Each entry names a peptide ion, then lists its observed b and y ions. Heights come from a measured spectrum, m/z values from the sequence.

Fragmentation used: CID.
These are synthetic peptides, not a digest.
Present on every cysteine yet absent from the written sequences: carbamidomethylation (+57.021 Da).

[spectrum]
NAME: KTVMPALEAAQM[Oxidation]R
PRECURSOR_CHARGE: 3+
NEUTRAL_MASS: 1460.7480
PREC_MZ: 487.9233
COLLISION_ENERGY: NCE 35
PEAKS
165.113=26 [b3^2]|175.119=559 [y1]|225.610=478 [y3^2]|230.150=70 [b2]|261.129=1067 [y4^2]|279.159=107 [b5^2]
296.647=2820 [y5^2]|322.154=1579 [y2]|329.218=352 [b3]|361.169=1479 [y6^2]|371.220=2397 [b7^2]|417.711=1252 [y7^2]
435.741=5029 [b8^2]|450.213=5229 [y3]|460.259=4199 [b4]|471.260=9999 [b9^2]|501.755=832 [y9^2]|506.778=2756 [b10^2]
521.250=5341 [y4]|557.312=430 [b5]|567.276=117 [y10^2]|570.808=1817 [b11^2]|592.287=4585 [y5]|628.349=2470 [b6]
644.325=1444 [b12^2]|667.334=1051 [y12^2]|721.330=1747 [y6]|741.433=1772 [b7]|834.414=105 [y7]|870.475=1670 [b8]
905.451=25 [y8]|941.512=521 [b9]|1012.550=157 [b10]|1133.544=8 [y10]

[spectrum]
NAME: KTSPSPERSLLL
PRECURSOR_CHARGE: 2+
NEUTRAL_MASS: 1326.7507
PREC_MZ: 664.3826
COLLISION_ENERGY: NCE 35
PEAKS
230.150=330 [b2]|317.182=398 [b3]|414.235=104 [b4]|414.253=104 [y7^2]|442.235=192 [b8^2]|445.302=291 [y4]
501.267=159 [b5]|506.295=1321 [y9^2]|542.293=1345 [b10^2]|549.811=572 [y10^2]|598.320=9999 [b6]|598.835=9999 [b11^2]
600.335=1960 [y11^2]|601.403=813 [y5]|827.499=1154 [y7]|970.495=143 [b9]|1011.583=2452 [y9]|1098.615=1173 [y10]
1196.663=135 [b11]|1199.663=1527 [y11]

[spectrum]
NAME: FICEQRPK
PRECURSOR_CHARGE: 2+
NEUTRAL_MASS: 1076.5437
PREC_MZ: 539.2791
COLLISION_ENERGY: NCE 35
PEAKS
244.166=815 [y2]|261.160=1118 [b2]|329.188=27 [y5^2]|400.267=2212 [y3]|409.203=9584 [y6^2]|417.700=162 [b6^2]
421.190=1504 [b3]|465.745=1806 [y7^2]|466.226=1319 [b7^2]|528.325=3115 [y4]|550.233=354 [b4]|657.368=2685 [y5]
678.292=250 [b5]|817.398=9999 [y6]|834.393=2110 [b6]|930.483=368 [y7]|931.445=272 [b7]

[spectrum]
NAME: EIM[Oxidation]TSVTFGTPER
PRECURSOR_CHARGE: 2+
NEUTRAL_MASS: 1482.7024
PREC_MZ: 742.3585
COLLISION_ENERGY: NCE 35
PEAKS
243.134=50 [b2]|304.162=96 [y2]|353.680=20 [y6^2]|390.169=426 [b3]|401.214=7641 [y3]|404.203=11 [y7^2]
491.217=246 [b4]|497.254=43 [y9^2]|502.262=4370 [y4]|547.777=36 [y10^2]|559.283=7812 [y5]|578.249=402 [b5]
621.295=2418 [y11^2]|677.317=713 [b6]|706.352=4477 [y6]|778.365=893 [b7]|807.400=9999 [y7]|906.468=3764 [y8]
925.434=1108 [b8]|982.455=1667 [b9]|993.500=1723 [y9]|1083.503=3156 [b10]|1094.548=1838 [y10]|1180.555=17 [b11]
1241.583=516 [y11]|1309.598=134 [b12]|1354.667=10 [y12]

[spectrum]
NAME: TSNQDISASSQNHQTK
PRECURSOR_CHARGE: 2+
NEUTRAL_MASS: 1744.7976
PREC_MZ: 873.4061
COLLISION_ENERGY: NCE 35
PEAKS
248.160=100 [y2]|303.130=106 [b3]|376.219=308 [y3]|431.188=310 [b4]|513.278=1088 [y4]|544.260=201 [y10^2]
546.215=2237 [b5]|600.802=115 [y11^2]|627.321=1191 [y5]|658.315=154 [y12^2]|659.299=1196 [b6]|685.800=181 [b13^2]
746.332=546 [b7]|755.379=583 [y6]|779.366=1257 [y14^2]|800.353=528 [b15^2]|817.369=352 [b8]|822.882=389 [y15^2]
842.411=2966 [y7]|904.401=186 [b9]|929.444=3950 [y8]|991.433=81 [b10]|1000.481=3122 [y9]|1087.513=9999 [y10]
1119.491=397 [b11]|1200.597=3100 [y11]|1233.534=246 [b12]|1315.624=1699 [y12]|1370.593=647 [b13]|1443.682=133 [y13]
1498.652=604 [b14]

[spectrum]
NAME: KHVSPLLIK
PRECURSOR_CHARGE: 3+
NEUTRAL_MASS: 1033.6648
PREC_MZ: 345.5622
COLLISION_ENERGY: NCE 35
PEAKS
130.602=659 [y2^2]|133.584=14 [b2^2]|243.686=871 [y4^2]|260.197=2071 [y2]|266.161=973 [b2]|275.161=1172 [b5^2]
331.703=2773 [b6^2]|335.729=1587 [y6^2]|365.230=942 [b3]|373.281=9999 [y3]|385.263=445 [y7^2]|388.245=1509 [b7^2]
444.787=795 [b8^2]|452.262=2510 [b4]|453.792=1092 [y8^2]|486.365=2171 [y4]|549.314=97 [b5]|583.418=5527 [y5]
662.398=281 [b6]|670.450=272 [y6]|769.518=10 [y7]|775.482=148 [b7]|888.567=1 [b8]

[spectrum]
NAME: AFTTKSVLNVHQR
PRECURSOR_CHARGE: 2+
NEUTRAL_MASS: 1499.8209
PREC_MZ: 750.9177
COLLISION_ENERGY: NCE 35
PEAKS
219.113=94 [b2]|303.178=1666 [y2]|320.160=1019 [b3]|368.205=449 [b7^2]|421.208=685 [b4]|433.254=1691 [y7^2]
440.236=2780 [y3]|531.303=1329 [b10^2]|539.305=2041 [y4]|540.817=2459 [y9^2]|549.303=1121 [b5]|591.341=2697 [y10^2]
636.335=2622 [b6]|641.865=4199 [y11^2]|653.348=3589 [y5]|715.399=2763 [y12^2]|735.404=2824 [b7]|766.432=4262 [y6]
848.488=1144 [b8]|865.500=2593 [y7]|952.532=9999 [y8]|962.531=498 [b9]|1061.599=1121 [b10]|1080.627=1750 [y9]
1181.675=482 [y10]|1198.658=1210 [b11]|1282.723=389 [y11]|1326.716=1075 [b12]

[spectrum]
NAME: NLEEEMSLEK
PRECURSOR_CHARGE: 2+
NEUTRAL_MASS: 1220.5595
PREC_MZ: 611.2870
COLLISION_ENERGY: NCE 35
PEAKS
228.134=2434 [b2]|276.155=384 [y2]|304.160=39 [y5^2]|357.177=1533 [b3]|368.681=51 [y6^2]|389.239=614 [y3]
433.202=130 [y7^2]|476.271=1920 [y4]|486.219=769 [b4]|497.724=142 [y8^2]|554.266=825 [y9^2]|607.312=38 [y5]
615.262=29 [b5]|736.355=2084 [y6]|746.303=680 [b6]|833.335=353 [b7]|865.397=5053 [y7]|946.419=229 [b8]
994.440=9999 [y8]|1075.461=719 [b9]|1107.524=76 [y9]

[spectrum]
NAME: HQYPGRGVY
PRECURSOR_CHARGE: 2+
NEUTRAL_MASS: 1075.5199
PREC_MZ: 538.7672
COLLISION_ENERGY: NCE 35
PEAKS
182.081=467 [y1]|266.125=2973 [b2]|276.150=18 [y5^2]|281.150=37 [y2]|292.135=347 [b5^2]|324.677=1118 [y6^2]
338.171=28 [y3]|370.185=481 [b6^2]|398.696=197 [b7^2]|406.208=65 [y7^2]|429.188=3027 [b3]|448.230=1871 [b8^2]
470.238=711 [y8^2]|494.272=125 [y4]|526.241=101 [b4]|551.294=509 [y5]|583.262=41 [b5]|648.346=6850 [y6]
739.363=74 [b6]|796.385=22 [b7]|811.410=9999 [y7]|895.453=241 [b8]|939.468=2019 [y8]

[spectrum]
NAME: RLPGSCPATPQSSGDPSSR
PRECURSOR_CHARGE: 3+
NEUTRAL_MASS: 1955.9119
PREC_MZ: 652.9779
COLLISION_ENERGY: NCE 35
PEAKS
223.622=46 [y4^2]|256.153=21 [b5^2]|262.151=28 [y2]|270.192=518 [b2]|336.168=46 [b6^2]|349.183=38 [y3]
353.162=5 [y7^2]|367.245=16 [b3]|384.695=250 [b7^2]|396.678=71 [y8^2]|420.213=648 [b8^2]|424.267=80 [b4]
446.236=2644 [y4]|460.707=38 [y9^2]|470.737=5014 [b9^2]|509.233=9999 [y10^2]|511.299=241 [b5]|519.263=119 [b10^2]
559.757=1036 [y11^2]|561.263=397 [y5]|583.293=1114 [b11^2]|595.276=55 [y12^2]|618.284=1799 [y6]|626.809=1186 [b12^2]
643.802=1187 [y13^2]|670.325=840 [b13^2]|671.329=1413 [b6]|698.836=398 [b14^2]|705.316=713 [y7]|723.818=155 [y14^2]
756.349=1629 [b15^2]|767.334=31 [y15^2]|768.382=22 [b7]|792.348=1197 [y8]|795.844=51 [y16^2]|839.419=711 [b8]
844.371=1114 [y17^2]|848.391=98 [b17^2]|891.907=115 [b18^2]|920.407=614 [y9]|940.467=4519 [b9]|1017.460=2824 [y10]
1037.520=7 [b10]|1118.507=316 [y11]|1165.578=61 [b11]|1189.544=11 [y12]|1252.610=6 [b12]|1286.597=59 [y13]

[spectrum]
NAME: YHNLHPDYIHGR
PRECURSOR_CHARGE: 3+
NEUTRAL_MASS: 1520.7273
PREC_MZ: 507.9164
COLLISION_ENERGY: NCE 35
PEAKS
151.068=4 [b2^2]|175.119=240 [y1]|185.103=362 [y3^2]|208.090=20 [b3^2]|232.140=311 [y2]|241.645=106 [y4^2]
301.130=2510 [b2]|323.177=437 [y5^2]|333.161=462 [b5^2]|369.199=1737 [y3]|380.690=298 [y6^2]|415.172=829 [b3]
429.217=9999 [y7^2]|439.201=1424 [b7^2]|482.283=975 [y4]|497.746=1072 [y8^2]|520.733=428 [b8^2]|528.257=361 [b4]
554.288=637 [y9^2]|577.275=385 [b9^2]|611.310=6474 [y10^2]|645.347=1915 [y5]|665.315=3249 [b5]|674.315=332 [b11^2]
679.839=645 [y11^2]|760.374=608 [y6]|762.368=88 [b6]|857.426=1817 [y7]|877.395=148 [b7]|994.485=55 [y8]
1040.458=58 [b8]|1107.569=20 [y9]|1153.542=64 [b9]

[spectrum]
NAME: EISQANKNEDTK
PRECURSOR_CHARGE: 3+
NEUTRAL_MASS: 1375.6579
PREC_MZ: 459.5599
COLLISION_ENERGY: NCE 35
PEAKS
147.113=711 [y1]|182.097=28 [y3^2]|243.134=454 [b2]|248.160=5864 [y2]|303.640=503 [y5^2]|330.166=466 [b3]
363.187=3503 [y3]|367.688=3296 [y6^2]|386.203=422 [b7^2]|424.709=5556 [y7^2]|443.225=1261 [b8^2]|460.228=114 [y8^2]
492.230=3217 [y4]|524.257=5952 [y9^2]|529.262=352 [b5]|565.260=2788 [b10^2]|567.773=9999 [y10^2]|606.273=4211 [y5]
615.784=513 [b11^2]|624.315=429 [y11^2]|643.305=166 [b6]|734.368=208 [y6]|771.400=132 [b7]|885.442=274 [b8]